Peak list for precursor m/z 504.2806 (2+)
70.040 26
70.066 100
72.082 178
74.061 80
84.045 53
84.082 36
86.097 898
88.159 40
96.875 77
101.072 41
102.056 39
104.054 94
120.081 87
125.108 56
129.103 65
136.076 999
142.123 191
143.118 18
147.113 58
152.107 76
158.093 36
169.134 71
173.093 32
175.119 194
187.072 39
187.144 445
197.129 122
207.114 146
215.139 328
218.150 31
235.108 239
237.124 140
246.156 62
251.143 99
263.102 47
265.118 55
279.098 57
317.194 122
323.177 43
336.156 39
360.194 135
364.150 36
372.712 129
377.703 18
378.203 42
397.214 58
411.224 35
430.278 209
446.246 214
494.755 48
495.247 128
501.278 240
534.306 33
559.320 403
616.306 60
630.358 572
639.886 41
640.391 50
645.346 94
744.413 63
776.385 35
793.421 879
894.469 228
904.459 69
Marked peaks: 175.12 y1 +R; 246.16 y2 +A; 317.19 y3 +A; 430.28 y4 +L; 559.32 y5 +E; 630.36 y6 +A; 793.42 y7 +Y; 397.21 y7^2+; 894.47 y8 +T; 215.14 b2 +LT; 378.20 b3 +Y; 158.09 y1-17; 197.13 b2-18; 360.19 b3-18; 187.14 a2; 207.11 int(YA-28); 235.11 int(YA); 237.12 int(TY-28); 265.12 int(TY); 336.16 int(TYA); 364.15 int(YAE); 74.06 T immonium; 84.05 E-18 immonium; 86.10 L/I immonium; 102.06 E immonium; 136.08 Y immonium
Peptide call: LTYAELAAR (prob. 0.99)
Modified residues: none
Molecular formula: C45H74N12O14
Precursor mass error: +1.9 ppm
Intensity explained: 70%
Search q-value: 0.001
Specificity: one end was not made by the enzyme
Residues whose order the peaks leave open: none

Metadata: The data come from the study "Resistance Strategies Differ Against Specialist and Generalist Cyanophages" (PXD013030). Sample conditions: organism: Synechococcus; treatment: cyanophage infection. The digesting enzyme was trypsin. How were the spectra acquired? On Q Exactive, using HCD.